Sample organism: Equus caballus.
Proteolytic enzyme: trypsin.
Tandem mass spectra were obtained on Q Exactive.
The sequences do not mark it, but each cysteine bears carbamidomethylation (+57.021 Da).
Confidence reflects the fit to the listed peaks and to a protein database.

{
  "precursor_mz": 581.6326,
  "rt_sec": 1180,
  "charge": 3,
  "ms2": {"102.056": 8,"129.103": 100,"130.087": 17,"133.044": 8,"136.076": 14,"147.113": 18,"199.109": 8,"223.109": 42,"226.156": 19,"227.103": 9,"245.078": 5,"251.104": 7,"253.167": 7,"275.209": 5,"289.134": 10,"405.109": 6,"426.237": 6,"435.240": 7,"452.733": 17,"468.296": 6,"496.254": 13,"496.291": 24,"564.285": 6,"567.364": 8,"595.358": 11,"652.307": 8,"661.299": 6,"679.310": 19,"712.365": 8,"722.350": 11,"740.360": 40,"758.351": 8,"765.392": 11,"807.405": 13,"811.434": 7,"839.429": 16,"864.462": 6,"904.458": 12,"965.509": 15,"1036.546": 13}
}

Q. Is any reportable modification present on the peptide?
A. The answer is no.

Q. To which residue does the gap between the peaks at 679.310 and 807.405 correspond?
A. Gap 128.095: lysine (K), residue mass 128.095.

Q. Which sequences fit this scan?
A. EDIRPEVPKDECKK
Assignment confidence: 99%

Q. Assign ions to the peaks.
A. 102.056: a(1), 129.103: y(1)-H2O, 130.087: y(1)-NH3, 133.044: imm(C(cam)), 147.113: y(1), 245.078: b(2), 275.209: y(2), 405.109: internal-DEC, 435.240: y(3), 452.733: y(7) 2+, 496.254: b(4)-H2O, 496.291: internal-IRPE, 564.285: y(4), 661.299: y(5)-H2O, 679.310: y(5), 712.365: a(6), 722.350: b(6)-H2O, 740.360: b(6), 758.351: internal-PKDECK, 807.405: y(6), 811.434: a(7), 839.429: b(7), 904.458: y(7)